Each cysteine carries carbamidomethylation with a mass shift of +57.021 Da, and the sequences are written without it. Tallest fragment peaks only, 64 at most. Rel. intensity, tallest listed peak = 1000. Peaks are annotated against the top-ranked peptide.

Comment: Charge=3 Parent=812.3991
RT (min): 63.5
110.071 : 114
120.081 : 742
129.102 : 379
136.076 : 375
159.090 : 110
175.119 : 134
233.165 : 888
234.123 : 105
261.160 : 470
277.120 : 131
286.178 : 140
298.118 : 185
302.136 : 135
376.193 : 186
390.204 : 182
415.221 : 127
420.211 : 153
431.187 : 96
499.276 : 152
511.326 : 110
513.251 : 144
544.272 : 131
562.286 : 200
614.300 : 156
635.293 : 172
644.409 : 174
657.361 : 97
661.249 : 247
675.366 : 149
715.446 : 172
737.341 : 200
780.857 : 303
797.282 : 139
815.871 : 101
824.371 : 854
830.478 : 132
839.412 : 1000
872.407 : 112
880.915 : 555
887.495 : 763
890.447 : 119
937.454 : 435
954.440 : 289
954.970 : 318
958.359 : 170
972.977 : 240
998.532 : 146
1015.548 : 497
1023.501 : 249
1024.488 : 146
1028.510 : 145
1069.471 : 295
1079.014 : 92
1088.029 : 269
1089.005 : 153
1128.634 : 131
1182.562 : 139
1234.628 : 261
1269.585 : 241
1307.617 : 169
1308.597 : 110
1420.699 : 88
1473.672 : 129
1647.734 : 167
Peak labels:
y(1) +R 175.119
y(3) +SN 376.193
y(4) +H 513.251
y(5) +T 614.300
y(7) +PQ 839.412
y(7)++ 420.211
y(8) +D 954.440
y(9) +D 1069.471
y(10) +L 1182.562
y(11) +S 1269.585
y(11)++ 635.293
y(13) +GF 1473.672
y(13)++ 737.341
y(14)++ +S 780.857
y(15) +S 1647.734
y(15)++ 824.371
y(16)++ +L 880.915
y(17)++ +L 937.454
y(18)++ +A 972.977
y(19)++ +T 1023.501
y(20)++ +E 1088.029
b(2) +LF 261.160
b(3) +E 390.204
b(5) +TA 562.286
b(6) +L 675.366
y(16)-NH3++ 872.407
y(20)-H2O++ 1079.014
b(5)-H2O 544.272
b(6)-H2O 657.361
a(2) 233.165
int FE 277.120
int TAL 286.178
int ETA 302.136
int ETAL 415.221
H immonium 110.071
F immonium 120.081
Call: LFETALLSSGFSLDDPQTHSNR (99%)
Mods: none
Formula: C106H163N29O37
Share of listed intensity explained: 64%
Backbone bonds with an ion: 17 of 21
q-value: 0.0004
Precursor neutral mass: 2434.175 Da

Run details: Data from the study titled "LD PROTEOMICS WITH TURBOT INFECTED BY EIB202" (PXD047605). Sample source (organism): Scophthalmus maximus. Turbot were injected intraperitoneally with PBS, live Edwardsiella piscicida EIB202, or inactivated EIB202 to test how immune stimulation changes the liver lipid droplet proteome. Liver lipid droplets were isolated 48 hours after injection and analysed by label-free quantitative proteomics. Sample conditions: material: liver lipid droplets; time: 48 hours post-injection; treatment: PBS injection (control). Proteins were subjected to digestion with trypsin. Fragment spectra were generated by HCD and measured on Q Exactive HF.